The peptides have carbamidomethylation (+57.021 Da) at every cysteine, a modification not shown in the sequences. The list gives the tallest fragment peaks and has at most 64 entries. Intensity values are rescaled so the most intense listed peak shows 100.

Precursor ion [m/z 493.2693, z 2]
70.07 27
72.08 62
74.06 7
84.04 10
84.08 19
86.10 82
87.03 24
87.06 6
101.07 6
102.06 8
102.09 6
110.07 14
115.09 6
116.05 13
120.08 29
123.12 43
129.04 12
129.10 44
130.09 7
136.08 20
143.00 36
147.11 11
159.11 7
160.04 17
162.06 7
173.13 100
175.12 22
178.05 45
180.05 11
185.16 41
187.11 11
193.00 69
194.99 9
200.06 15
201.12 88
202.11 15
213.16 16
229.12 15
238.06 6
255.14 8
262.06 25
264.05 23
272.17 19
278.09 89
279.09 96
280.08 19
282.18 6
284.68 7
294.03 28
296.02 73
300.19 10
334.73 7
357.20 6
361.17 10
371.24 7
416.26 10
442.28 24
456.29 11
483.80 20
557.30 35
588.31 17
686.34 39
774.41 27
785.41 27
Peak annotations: 70.07 (imm(P)), 72.08 (imm(V)), 84.04 (imm(E-H2O)), 86.10 (imm(L/I)), 102.06 (imm(E)), 173.13 (a2), 175.12 (y1), 201.12 (b2), 255.14 (y2-NH3), 272.17 (y2), 282.18 (b3-H2O), 300.19 (b3), 371.24 (y3), 442.28 (y4), 557.30 (y5), 686.34 (y6), 785.41 (y7)
Possible peptides:
1. SLVEDAVPR | 0.99
PTMs: none | Theoretical neutral mass: 984.5240 Da | Precursor mass error: +0.0 ppm | Protein's organism: Ectocarpus siliculosus | Residues the ladder does not order: S1-L2

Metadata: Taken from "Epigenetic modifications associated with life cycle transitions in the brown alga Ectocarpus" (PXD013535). The sample material stems from Ectocarpus siliculosus. Sample details: strain: Ec32; material: histones from isolated nuclei; extract: acid-extracted histones, SDS-PAGE gel band, protease digest. Proteins were digested with trypsin. Run on Q Exactive HF-X, fragmented with HCD.